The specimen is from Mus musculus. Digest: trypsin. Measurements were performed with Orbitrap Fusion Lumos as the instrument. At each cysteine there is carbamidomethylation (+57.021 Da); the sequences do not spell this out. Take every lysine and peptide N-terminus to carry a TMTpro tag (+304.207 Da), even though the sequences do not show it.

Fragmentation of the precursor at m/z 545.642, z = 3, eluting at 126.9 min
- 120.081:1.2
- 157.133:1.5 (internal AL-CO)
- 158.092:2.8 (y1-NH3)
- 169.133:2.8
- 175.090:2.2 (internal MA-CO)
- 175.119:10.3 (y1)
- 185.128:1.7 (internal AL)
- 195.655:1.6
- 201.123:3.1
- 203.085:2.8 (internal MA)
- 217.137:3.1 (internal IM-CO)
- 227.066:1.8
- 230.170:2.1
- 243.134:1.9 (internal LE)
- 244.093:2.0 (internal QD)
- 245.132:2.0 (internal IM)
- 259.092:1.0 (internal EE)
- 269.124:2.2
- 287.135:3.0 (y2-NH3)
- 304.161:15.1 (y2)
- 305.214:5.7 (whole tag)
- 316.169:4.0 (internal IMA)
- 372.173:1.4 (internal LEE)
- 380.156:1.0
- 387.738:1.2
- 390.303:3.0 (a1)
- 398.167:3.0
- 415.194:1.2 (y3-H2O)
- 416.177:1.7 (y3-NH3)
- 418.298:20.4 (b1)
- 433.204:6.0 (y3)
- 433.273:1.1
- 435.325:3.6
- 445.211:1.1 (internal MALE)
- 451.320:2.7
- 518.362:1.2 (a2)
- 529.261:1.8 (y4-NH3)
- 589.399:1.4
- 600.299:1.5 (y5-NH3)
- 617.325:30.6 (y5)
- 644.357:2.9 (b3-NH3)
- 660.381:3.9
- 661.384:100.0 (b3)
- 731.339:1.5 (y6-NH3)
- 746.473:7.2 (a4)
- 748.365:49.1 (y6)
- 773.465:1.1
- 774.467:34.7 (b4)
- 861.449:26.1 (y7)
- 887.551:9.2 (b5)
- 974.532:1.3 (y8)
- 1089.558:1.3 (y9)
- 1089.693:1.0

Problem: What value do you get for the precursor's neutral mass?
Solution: Neutral mass: 1633.904 Da; formula: (m/z − 1.00728) × 3.

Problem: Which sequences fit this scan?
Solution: LQDIIMALEER
Assignment confidence: 99%
Close rivals: nothing close